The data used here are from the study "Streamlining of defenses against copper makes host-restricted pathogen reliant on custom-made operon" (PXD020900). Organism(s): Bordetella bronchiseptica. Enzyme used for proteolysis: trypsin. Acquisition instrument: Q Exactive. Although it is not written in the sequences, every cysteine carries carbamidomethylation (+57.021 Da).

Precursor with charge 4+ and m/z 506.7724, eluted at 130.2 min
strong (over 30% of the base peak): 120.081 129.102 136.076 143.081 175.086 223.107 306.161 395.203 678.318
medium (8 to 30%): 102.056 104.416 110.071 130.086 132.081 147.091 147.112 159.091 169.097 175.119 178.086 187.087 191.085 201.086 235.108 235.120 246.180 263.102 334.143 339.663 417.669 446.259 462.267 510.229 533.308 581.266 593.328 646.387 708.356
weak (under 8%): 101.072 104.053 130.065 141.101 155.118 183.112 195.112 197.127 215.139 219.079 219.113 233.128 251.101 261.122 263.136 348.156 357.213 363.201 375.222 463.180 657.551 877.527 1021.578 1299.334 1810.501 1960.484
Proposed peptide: KAYVALKDGQEIDFAEVK, 99%
PTMs: none; Molecular formula: C92H146N22O29; Mass error: -1.0 ppm; Cleavages seen: 10 of 17; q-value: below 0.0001; Species: Bordetella bronchiseptica; Neutral mass: 2023.060 Da; Stretches of unproven order: K1-Y3, K7-I12
Fragment annotation: 101.072 [imm. Q], 102.056 [imm. E], 120.081 [imm. F], 129.102 [y1-H2O+], 130.086 [y1-NH3+], 136.076 [imm. Y], 147.112 [y1+], 183.112 [b2-NH3+], 246.180 [y2+], 348.156 [internal-FAE], 357.213 [y3-H2O+], 363.201 [b3+], 375.222 [y3+], 446.259 [y4+], 462.267 [b4+], 463.180 [internal-DFAE], 533.308 [b5+], 593.328 [y5+], 646.387 [b6+], 708.356 [y6+]
Likely also present: FWPADGYR, 2+, precursor 506.24. Ions: 175.119 [y1+], 395.203 [y3+], 510.229 [y4+], 581.266 [y5+], 678.318 [y6+]